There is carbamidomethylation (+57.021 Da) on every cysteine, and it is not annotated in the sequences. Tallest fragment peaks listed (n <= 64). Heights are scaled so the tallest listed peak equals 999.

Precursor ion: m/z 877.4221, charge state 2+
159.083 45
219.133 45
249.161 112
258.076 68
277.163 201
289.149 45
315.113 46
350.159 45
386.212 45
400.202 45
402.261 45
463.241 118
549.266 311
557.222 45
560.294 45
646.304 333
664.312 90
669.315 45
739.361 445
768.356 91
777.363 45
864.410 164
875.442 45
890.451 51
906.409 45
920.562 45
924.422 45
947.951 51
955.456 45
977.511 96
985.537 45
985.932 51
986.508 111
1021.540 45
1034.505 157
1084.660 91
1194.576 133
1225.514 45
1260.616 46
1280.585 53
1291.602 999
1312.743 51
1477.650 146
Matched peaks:
- 386.212: y3 +PNR
- 664.312: y5 +DY
- 864.410: y7 +SI
- 977.511: y8 +L
- 1194.576: y10 +CG
- 1291.602: y11 +P
- 646.304: y11++
- 739.361: y12++ +W
- 463.241: b3 +IYW
- 560.294: b4 +P
- 249.161: a2
- 315.113: PCG internal
Proposed peptide: IYWPCGLSIDYPNR [high]
Error: +0.2 ppm
Share of listed intensity explained: 54%
Backbone bonds with an ion: 7 of 13
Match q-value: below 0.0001
Taxon: Mus musculus

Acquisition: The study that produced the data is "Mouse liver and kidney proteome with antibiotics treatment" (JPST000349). Taxon: Mus musculus. The digest was prepared with trypsin. Instrument = TripleTOF 5600.